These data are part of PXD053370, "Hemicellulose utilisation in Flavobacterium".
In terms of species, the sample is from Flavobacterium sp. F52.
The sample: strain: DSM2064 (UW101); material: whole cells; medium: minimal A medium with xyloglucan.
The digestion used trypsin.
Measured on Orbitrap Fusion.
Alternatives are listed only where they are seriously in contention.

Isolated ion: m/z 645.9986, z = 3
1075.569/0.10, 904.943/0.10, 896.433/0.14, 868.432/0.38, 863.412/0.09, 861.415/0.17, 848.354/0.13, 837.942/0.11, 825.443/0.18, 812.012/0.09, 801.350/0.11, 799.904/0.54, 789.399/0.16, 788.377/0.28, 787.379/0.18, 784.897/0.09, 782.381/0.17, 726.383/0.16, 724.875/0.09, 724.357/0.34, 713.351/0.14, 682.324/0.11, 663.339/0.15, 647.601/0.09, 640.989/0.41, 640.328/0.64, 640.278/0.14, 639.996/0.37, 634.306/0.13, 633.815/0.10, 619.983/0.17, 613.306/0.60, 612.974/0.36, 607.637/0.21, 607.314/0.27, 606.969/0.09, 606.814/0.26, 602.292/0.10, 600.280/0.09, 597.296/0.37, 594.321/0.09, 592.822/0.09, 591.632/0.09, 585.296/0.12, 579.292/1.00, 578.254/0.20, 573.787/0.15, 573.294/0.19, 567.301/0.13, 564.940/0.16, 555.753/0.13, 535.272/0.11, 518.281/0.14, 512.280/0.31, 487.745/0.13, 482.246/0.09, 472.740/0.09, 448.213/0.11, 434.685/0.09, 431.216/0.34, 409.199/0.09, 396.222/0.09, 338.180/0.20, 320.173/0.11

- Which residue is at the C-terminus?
  Lysine (K).

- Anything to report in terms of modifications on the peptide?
  Yes, the peptide is modified: carbamidomethylation on C4.

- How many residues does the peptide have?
  Peptide length = 16 residues.

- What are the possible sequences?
  VTHC[Carbamidomethyl]LITHLHPDHIDK (very high)

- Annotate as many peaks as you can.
  320.173  b3-H2O
338.180  b3
431.216  y7^2+
472.740  b8-H2O^2+
512.280  y4
578.254  int PDHID
579.292  y14^3+
606.814  b10^2+
607.314  b10^2+ iso1
612.974  y15^3+
613.306  y15^3+ iso1
639.996  precursor-H2O^3+
640.328  precursor-H2O^3+ iso1
724.357  y6
799.904  y13^2+
861.415  y7
868.432  y14^2+
1075.569  b9